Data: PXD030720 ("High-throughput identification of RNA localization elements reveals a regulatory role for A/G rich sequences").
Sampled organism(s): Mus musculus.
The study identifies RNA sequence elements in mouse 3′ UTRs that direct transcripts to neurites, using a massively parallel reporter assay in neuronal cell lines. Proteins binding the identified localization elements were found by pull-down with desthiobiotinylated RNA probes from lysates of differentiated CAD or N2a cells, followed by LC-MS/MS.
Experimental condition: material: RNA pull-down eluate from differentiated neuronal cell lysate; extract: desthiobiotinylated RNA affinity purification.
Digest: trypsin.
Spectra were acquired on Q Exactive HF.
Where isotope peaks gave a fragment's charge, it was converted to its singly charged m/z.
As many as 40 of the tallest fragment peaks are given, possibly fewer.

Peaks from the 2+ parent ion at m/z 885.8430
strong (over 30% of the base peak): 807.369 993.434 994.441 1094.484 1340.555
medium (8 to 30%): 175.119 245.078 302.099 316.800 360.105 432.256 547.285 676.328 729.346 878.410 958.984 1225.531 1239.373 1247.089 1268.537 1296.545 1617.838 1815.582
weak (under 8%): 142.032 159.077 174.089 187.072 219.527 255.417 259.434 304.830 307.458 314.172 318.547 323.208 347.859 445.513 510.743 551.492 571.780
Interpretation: GEDEDMTDAMEDASVR, 99%
Modified residues: none; Chemical formula: C67H107N19O33S2; Precursor mass error: -0.3 ppm; Bonds covered: 12 of 15; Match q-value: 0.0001; From protein: RRP12-like protein (Rrp12, Q6P5B0); Organism: Mus musculus
Peaks accounted for: 159.077 (a2), 175.119 (y1), 187.072 (b2), 245.078 (int(ED)), 302.099 (b3), 360.105 (int(DED)), 432.256 (y4), 547.285 (y5), 676.328 (y6), 807.369 (y7), 878.410 (y8), 993.434 (y9), 994.441 (y9 isotope), 1094.484 (y10), 1225.531 (y11), 1340.555 (y12)